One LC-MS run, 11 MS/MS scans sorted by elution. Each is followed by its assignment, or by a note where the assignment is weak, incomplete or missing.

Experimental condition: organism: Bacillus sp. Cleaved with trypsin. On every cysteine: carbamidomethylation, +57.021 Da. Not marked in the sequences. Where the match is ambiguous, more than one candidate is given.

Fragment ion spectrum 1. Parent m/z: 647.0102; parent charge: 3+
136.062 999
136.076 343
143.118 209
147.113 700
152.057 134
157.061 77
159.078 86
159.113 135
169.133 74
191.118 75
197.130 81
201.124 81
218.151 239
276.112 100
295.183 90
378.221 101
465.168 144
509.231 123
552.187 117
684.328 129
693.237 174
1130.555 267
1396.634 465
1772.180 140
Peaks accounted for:
  147.113 y1
  201.124 y2-NH3
  218.151 y2
  509.231 b10²⁺
  1130.555 b11
  1396.634 b13
What it could be:
- SNNEHGVAHAIHELVLAK - 90%

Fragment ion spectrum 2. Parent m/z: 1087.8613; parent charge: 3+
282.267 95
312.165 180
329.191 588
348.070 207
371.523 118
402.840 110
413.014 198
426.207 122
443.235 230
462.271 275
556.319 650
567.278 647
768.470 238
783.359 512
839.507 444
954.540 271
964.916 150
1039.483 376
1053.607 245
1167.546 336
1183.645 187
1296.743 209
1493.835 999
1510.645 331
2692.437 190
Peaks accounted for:
  312.165 y3-NH3
  329.191 y3
  426.207 y4-NH3
  443.235 y4
  556.319 y5
  567.278 b4
  768.470 y7
  783.359 b6
  839.507 y8
  954.540 y9
  1039.483 b8
  1053.607 y10
  1167.546 b9
  1493.835 y14
  1510.645 b12
What it could be:
- RSHWSEQQQNNDNGSPTLEVDALVLNPGR - 90%

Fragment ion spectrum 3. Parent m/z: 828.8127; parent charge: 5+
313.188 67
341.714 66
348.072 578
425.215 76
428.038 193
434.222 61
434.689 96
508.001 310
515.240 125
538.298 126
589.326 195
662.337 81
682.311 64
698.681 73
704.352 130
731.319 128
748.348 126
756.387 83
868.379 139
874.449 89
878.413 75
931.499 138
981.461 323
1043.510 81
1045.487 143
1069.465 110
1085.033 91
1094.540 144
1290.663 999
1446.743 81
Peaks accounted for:
  313.188 internal-GAAI
  425.215 internal-PQGAA
  434.689 y7²⁺
  515.240 y4
  538.298 internal-PQGAAI
  698.681 y18³⁺
  731.319 y6
  868.379 y7
  981.461 y8
  1094.540 y9
  1290.663 y11
  1446.743 y13
What it could be:
- SDVPQGAAILGAISGAHHVHQM[Oxidation]AEHYGVPVILHTDHCAK - 60%

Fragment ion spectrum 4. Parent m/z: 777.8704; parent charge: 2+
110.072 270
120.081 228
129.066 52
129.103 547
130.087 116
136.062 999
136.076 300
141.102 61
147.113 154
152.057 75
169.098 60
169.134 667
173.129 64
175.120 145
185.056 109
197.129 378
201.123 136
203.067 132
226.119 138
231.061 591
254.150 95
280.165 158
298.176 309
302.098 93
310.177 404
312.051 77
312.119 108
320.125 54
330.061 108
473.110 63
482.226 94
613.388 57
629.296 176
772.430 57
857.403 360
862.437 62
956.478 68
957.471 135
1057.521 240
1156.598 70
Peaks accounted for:
  120.081 imm. F
  129.103 y1-H2O
  130.087 y1-NH3
  136.076 imm. Y
  147.113 y1
  203.067 a2
  231.061 b2
  280.165 internal-PVT-H2O
  298.176 internal-PVT
  302.098 b3
  310.177 y2
  320.125 internal-FGD
  482.226 y4
  629.296 y5
  857.403 y7
  956.478 y8
  1057.521 y9
  1156.598 y10
What it could be:
- DDAPVTVVEFGDYK - 99%

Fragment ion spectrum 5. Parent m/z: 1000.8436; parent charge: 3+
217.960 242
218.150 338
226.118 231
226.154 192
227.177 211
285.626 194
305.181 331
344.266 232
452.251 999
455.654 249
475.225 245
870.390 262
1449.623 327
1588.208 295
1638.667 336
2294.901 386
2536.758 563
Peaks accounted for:
  218.150 y2
  226.154 b2
  305.181 y3
  452.251 y4
What it could be:
- KPM[Oxidation]VLVILDGYGYREEQQDNAIFSAK - 60%

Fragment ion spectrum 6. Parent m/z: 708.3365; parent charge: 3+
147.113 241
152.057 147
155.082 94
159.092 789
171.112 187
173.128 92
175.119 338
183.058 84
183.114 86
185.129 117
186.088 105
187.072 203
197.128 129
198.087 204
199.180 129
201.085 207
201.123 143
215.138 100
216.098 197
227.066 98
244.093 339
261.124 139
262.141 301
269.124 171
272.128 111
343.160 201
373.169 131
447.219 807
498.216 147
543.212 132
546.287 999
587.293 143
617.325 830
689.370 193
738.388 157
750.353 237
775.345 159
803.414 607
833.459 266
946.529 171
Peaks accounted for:
  147.113 y1
  159.092 imm. W
  171.112 internal-IG
  173.128 internal-SI-CO
  183.114 internal-SI-H2O
  186.088 internal-GQ
  187.072 internal-GE
  198.087 internal-QS-H2O
  201.085 internal-EA
  201.123 internal-SI
  216.098 internal-QS
  244.093 internal-QD
  262.141 y2
  373.169 y3-NH3
  447.219 y4
  546.287 y5
  617.325 y6
What it could be:
- EYAQSIGEEAEIWAVGQDK - 90%

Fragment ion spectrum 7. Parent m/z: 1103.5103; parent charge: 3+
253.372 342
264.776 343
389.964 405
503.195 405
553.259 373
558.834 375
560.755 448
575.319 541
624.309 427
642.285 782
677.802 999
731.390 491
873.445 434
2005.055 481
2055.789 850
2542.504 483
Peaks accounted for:
  503.195 internal-CVNE
  560.755 b9²⁺
  575.319 y4
  642.285 b10²⁺
  677.802 b11²⁺
What it could be:
- HMVFHPNEQYAYCVNELNSSVDVWELK - 60%

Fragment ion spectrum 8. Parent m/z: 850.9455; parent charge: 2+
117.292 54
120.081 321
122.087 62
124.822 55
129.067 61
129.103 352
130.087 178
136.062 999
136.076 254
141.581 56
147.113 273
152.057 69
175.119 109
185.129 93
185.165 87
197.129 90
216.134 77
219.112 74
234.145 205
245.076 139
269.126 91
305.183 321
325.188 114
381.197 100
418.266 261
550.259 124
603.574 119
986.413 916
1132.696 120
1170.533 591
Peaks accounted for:
  129.103 y1-H2O
  130.087 y1-NH3
  147.113 y1
  185.129 internal-LA
  216.134 y2-H2O
  234.145 y2
  245.076 internal-DE
  305.183 y3
  418.266 y4
  550.259 b10²⁺
  986.413 b9
  1170.533 b11
What it could be:
- NDGRDADELLAILASK - 90%

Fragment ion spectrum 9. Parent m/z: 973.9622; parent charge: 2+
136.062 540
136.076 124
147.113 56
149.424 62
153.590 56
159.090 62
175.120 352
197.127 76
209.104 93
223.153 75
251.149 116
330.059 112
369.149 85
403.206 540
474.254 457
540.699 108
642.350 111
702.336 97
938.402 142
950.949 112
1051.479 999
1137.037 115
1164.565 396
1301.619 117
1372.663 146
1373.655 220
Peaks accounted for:
  136.076 imm. Y
  159.090 imm. W
  175.120 y1
  209.104 internal-AH
  251.149 internal-HI
  403.206 y3
  938.402 y7
  1051.479 y8
  1164.565 y9
  1301.619 y10
  1372.663 y11
  1373.655 y11 isotope
What it could be:
- MSGWLAHILEQYDNNR - 90%

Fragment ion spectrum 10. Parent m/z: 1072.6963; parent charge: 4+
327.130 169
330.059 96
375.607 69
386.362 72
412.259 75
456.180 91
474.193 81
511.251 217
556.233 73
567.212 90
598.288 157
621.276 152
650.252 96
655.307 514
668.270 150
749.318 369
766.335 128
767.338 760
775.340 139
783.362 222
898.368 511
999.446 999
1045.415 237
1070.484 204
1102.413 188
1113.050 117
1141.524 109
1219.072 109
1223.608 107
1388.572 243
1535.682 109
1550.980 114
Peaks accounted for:
  327.130 internal-PDN
  511.251 y4
  567.212 b5
  598.288 y5
  650.252 b6-H2O
  655.307 y6
  668.270 b6
  749.318 b7-H2O
  766.335 y7-NH3
  767.338 b7
  783.362 y7
  898.368 b8
  999.446 y9
  1045.415 b9
  1070.484 y10
  1102.413 b10
  1141.524 y11
  1388.572 y13
  1535.682 y14
What it could be:
- DGEHQTVMM[Oxidation]GWTGDNGDPDNFFATLFSCAASEQGSNYSK - 85%
- DGEHQTVM[Oxidation]MGWTGDNGDPDNFFATLFSCAASEQGSNYSK - 5%

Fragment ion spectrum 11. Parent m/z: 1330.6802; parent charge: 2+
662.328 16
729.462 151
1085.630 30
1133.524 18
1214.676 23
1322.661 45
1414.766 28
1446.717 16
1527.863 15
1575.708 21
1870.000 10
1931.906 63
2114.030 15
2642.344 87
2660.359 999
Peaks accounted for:
  662.328 b6
  729.462 y7
  1085.630 y11
  1133.524 b10
  1214.676 y12
  1414.766 y14
  1527.863 y15
  1575.708 b14
  1870.000 y18
  1931.906 b18
  2114.030 y20
  2660.359 precursor
What it could be:
- FGSVRDEVNELAEELGADVVVIGSR - 90%